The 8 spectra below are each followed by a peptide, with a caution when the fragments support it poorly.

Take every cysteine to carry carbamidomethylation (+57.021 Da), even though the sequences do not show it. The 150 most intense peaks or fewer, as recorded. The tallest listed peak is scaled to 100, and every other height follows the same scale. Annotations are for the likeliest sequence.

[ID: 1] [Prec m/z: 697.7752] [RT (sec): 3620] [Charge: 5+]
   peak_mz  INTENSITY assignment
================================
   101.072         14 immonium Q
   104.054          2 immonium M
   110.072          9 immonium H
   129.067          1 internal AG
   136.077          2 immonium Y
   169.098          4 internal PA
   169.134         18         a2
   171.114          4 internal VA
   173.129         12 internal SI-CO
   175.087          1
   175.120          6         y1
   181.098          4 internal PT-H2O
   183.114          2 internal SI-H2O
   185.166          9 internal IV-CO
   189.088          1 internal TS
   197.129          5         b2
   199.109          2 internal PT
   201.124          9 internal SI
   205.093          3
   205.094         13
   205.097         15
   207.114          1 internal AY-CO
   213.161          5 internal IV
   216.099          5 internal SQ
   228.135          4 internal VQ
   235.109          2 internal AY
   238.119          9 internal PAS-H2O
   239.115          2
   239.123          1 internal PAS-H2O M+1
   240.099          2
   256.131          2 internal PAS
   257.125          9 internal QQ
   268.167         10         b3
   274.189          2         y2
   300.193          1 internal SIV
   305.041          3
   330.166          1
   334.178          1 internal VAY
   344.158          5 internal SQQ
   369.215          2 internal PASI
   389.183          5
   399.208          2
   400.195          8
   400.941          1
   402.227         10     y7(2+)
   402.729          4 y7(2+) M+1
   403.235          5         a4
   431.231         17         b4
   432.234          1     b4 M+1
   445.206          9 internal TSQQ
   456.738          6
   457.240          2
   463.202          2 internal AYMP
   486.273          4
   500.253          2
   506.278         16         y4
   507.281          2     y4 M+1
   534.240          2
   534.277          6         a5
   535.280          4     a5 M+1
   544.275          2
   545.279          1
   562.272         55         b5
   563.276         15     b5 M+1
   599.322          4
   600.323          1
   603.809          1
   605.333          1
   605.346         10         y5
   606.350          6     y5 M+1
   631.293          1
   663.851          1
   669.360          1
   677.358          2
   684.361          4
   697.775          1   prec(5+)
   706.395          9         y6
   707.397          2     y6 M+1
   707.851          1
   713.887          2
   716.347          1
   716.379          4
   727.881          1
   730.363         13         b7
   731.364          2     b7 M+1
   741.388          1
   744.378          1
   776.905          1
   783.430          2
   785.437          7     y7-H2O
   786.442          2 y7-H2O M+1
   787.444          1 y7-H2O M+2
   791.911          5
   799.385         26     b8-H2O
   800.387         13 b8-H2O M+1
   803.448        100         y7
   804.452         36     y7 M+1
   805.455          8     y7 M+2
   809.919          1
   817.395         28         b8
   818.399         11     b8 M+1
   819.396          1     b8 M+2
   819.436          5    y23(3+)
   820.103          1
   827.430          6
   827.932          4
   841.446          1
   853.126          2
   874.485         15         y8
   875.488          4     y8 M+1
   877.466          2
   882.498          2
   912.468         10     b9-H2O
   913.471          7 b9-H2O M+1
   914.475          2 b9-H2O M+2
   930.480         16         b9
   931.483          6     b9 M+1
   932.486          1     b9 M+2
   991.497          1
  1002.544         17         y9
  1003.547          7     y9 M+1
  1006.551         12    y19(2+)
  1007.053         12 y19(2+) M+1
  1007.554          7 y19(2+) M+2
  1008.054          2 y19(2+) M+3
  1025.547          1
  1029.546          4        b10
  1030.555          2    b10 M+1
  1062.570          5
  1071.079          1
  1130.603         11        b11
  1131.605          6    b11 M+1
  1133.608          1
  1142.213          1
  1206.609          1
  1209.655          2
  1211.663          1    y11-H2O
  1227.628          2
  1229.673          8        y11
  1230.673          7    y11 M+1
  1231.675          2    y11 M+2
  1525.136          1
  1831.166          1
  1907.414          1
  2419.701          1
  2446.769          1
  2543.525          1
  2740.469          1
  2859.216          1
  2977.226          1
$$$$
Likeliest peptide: PVAYMPASIVTSQQPAGHAIHVVQQAPTVTMVR (confidence 99%)

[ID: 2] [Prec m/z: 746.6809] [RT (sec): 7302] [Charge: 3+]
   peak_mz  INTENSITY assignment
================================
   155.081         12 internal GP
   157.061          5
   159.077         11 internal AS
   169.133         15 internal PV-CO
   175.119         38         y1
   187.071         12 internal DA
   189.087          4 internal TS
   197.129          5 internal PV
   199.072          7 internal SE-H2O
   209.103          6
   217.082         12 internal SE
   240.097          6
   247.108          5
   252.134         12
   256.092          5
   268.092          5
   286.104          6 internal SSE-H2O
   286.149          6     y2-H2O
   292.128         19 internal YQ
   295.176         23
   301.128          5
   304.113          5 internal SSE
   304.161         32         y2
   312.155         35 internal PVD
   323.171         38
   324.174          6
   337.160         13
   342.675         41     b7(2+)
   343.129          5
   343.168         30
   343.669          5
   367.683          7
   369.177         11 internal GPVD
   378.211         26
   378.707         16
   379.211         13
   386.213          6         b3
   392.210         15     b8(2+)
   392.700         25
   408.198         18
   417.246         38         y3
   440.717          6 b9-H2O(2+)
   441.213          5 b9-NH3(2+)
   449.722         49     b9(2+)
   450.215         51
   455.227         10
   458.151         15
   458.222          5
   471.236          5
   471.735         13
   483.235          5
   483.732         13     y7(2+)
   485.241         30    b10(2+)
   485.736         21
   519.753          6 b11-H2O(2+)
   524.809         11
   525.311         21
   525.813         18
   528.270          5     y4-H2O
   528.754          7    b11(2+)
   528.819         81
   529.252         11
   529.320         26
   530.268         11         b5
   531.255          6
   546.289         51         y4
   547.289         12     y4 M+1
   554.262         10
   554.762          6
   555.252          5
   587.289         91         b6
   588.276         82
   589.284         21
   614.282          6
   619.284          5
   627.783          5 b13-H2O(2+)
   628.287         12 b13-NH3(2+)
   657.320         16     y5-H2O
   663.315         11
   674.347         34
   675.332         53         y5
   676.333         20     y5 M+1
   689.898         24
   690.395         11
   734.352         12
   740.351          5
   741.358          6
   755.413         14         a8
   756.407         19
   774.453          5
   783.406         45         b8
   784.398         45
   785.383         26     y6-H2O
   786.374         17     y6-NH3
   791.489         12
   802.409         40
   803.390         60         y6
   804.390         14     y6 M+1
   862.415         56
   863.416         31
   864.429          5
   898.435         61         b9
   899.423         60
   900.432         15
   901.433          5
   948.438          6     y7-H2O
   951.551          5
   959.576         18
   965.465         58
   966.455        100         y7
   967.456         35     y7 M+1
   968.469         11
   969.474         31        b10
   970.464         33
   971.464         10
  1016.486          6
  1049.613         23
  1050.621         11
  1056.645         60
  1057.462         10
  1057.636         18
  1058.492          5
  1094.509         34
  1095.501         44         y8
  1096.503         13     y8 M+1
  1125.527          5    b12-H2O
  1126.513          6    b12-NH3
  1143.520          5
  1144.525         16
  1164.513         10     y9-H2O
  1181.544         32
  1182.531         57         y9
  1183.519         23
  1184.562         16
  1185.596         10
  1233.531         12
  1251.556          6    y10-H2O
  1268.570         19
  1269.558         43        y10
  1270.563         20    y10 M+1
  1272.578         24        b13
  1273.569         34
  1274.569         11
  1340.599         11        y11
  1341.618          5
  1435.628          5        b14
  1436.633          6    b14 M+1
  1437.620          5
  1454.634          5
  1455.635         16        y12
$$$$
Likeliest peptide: RQTSGGPVDASSEYQQ(+0.98)ELER (confidence 60%); else RQTSGGPVDASSEYQ(+0.98)QELER (confidence 35%)
The fragments leave the site open.

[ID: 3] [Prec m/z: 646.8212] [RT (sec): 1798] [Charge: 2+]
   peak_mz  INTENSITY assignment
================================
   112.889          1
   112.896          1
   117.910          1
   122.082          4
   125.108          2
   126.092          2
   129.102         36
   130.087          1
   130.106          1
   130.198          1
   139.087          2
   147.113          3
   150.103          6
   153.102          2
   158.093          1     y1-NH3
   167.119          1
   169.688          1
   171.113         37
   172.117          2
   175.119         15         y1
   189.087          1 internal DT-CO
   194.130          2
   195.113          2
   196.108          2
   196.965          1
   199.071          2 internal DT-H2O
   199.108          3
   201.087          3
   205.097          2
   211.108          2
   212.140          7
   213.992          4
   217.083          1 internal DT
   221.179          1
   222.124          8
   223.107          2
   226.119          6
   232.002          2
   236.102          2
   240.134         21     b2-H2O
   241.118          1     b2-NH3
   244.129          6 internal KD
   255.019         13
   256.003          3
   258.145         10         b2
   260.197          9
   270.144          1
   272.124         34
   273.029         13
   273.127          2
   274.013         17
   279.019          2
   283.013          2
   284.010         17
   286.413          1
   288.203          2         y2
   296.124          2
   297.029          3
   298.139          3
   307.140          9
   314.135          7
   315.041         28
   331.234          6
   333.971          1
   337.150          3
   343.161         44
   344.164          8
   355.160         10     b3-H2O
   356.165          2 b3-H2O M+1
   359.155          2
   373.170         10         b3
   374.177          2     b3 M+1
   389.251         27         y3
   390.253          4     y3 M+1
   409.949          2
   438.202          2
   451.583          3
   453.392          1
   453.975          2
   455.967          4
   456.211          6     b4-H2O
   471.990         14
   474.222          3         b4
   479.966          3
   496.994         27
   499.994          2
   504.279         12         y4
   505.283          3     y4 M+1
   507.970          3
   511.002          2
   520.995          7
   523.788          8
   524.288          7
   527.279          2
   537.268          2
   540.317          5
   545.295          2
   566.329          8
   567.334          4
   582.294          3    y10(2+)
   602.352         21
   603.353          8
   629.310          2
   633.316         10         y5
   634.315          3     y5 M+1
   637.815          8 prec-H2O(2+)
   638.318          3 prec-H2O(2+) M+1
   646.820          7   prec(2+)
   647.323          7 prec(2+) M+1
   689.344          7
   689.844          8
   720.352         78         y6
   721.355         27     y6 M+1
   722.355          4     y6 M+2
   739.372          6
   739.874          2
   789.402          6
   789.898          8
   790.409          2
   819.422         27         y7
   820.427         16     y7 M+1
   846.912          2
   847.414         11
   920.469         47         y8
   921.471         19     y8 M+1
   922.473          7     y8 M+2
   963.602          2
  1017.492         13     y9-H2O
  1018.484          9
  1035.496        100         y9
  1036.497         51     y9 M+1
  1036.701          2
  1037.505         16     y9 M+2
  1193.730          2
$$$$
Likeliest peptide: (+42.01)-SKDTVSEDTIR (confidence 99%)

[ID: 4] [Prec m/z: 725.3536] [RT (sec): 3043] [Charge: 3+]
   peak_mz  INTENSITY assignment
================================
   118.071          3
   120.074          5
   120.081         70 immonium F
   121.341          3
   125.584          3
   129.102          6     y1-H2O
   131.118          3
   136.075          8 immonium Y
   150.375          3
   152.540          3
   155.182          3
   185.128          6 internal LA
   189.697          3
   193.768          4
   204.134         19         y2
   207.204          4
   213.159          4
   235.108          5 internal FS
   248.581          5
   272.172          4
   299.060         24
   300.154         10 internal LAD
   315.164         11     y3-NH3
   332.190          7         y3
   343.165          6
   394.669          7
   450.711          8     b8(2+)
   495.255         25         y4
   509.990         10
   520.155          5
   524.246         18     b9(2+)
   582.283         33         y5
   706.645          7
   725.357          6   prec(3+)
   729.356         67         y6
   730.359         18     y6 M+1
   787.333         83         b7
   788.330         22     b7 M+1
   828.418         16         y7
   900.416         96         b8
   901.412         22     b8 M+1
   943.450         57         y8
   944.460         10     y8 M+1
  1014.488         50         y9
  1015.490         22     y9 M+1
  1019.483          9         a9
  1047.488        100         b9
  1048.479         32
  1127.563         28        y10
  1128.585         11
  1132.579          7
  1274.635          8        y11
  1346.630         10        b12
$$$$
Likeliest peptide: RGETNNDLFLADVFSYQGK (confidence 99%)

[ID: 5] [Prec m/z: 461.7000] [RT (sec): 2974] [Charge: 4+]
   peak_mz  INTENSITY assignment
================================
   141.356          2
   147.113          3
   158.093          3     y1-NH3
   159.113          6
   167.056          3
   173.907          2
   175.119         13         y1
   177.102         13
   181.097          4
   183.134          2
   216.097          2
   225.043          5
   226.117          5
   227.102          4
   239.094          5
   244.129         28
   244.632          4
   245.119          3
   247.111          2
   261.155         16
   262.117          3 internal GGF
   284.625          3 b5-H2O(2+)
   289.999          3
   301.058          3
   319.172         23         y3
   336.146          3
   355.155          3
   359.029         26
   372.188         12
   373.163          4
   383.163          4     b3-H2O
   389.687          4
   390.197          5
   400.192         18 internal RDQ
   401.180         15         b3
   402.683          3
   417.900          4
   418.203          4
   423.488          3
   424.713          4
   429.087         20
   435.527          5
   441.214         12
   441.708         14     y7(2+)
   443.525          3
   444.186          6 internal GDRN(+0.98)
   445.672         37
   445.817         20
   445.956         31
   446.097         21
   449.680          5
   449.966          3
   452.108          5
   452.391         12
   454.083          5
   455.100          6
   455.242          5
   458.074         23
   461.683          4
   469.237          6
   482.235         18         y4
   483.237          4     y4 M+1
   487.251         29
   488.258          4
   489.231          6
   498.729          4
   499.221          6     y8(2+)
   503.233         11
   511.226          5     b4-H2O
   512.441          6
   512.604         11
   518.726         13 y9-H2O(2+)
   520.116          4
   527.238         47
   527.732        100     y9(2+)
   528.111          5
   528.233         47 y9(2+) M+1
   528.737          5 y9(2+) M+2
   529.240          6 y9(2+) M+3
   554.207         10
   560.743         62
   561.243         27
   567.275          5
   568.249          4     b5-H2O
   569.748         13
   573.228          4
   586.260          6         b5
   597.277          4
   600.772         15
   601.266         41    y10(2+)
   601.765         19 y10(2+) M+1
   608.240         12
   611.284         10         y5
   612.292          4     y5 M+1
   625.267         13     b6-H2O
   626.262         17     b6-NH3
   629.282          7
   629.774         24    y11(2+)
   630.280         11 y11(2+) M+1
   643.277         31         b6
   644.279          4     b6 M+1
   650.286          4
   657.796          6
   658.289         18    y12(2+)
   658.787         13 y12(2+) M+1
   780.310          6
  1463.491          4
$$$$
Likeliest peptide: ERDQGGFGDRN(+0.98)EYGSR (confidence 70%); else ERDQGGFGDRNEYGSR selected as M+1 (confidence 20%)

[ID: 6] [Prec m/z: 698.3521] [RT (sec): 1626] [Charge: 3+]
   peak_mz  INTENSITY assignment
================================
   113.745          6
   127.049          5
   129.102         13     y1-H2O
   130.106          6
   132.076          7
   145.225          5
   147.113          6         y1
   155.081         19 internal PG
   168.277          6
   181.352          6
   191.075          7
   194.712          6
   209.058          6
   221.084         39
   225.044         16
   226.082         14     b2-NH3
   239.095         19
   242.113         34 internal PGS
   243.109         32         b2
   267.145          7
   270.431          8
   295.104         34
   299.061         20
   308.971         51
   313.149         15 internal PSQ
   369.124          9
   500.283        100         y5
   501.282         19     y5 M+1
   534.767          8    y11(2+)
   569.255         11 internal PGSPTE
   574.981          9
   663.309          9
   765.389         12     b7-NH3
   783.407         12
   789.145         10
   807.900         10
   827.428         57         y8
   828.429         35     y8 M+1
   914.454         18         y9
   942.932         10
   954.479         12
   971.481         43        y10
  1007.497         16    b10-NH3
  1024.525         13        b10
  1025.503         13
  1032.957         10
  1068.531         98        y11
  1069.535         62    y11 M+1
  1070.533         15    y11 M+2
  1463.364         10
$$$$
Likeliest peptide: NQKPSQVNGAPGSPTEPAGQK selected as M+1 (confidence 80%)

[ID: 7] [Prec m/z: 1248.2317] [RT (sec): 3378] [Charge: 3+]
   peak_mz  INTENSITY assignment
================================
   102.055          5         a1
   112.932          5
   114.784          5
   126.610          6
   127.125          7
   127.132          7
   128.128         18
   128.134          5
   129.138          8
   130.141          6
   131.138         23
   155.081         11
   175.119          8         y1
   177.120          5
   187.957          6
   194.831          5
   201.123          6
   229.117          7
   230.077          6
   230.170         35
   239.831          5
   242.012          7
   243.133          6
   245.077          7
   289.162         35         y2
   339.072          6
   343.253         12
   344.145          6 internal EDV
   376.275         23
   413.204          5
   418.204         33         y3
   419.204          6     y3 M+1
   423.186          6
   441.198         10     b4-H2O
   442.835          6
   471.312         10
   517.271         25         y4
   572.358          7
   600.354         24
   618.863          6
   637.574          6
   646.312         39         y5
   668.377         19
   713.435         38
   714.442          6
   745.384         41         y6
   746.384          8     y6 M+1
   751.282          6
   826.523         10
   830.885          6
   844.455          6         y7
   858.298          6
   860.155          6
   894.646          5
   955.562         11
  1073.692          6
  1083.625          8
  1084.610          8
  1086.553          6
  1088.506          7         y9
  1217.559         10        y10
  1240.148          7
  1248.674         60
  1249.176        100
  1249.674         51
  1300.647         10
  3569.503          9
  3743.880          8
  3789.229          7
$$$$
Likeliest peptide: EESLEDVLGPPPDNDDVVNDFDIEDEVVEVENR selected as M+1 (confidence 85%)

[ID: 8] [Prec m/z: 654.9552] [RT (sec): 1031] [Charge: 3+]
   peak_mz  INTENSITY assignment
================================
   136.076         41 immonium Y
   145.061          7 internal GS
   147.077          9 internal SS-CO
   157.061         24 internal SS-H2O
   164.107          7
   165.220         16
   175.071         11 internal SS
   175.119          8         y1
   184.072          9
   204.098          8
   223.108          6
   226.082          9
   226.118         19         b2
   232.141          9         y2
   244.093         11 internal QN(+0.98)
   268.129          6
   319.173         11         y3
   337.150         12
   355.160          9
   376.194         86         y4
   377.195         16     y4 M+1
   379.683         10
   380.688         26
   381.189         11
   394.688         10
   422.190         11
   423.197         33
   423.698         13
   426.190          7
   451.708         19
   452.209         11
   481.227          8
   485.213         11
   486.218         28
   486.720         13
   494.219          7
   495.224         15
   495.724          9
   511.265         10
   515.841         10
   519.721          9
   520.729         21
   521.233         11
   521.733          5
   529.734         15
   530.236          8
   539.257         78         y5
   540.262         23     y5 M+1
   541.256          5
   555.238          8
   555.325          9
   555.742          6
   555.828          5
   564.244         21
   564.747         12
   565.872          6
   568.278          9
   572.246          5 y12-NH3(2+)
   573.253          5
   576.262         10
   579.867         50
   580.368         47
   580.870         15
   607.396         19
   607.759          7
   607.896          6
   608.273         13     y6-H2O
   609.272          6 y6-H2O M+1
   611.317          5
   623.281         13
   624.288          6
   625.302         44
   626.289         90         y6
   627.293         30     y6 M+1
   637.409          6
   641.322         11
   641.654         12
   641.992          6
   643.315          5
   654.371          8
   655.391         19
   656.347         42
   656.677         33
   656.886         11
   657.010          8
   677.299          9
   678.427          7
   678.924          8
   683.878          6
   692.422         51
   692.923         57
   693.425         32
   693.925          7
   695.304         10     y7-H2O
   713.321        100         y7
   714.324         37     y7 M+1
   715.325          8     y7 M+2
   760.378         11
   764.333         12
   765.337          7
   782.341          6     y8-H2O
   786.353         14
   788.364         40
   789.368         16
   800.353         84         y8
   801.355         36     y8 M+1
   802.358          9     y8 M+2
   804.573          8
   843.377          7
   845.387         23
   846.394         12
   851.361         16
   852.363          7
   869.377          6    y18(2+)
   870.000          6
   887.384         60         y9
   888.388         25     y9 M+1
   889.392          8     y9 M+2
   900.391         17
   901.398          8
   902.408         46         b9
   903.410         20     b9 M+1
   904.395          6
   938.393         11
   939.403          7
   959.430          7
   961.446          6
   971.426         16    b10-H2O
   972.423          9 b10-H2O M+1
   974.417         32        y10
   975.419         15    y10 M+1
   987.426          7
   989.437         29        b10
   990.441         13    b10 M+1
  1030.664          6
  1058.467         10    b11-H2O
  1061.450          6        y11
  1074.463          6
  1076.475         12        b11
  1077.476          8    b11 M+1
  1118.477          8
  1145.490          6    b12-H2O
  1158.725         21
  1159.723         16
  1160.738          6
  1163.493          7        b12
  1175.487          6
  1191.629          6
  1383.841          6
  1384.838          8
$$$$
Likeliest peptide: PQN(+0.98)QGGYGVSSSSSSYGSGR (confidence 55%); else PQNQ(+0.98)GGYGVSSSSSSYGSGR (confidence 40%); else PQ(+0.98)NQGGYGVSSSSSSYGSGR (confidence 5%)
The fragments leave the site open.

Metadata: The sample originates from Homo sapiens. Protease for the digest: trypsin. Fragmentation method: HCD.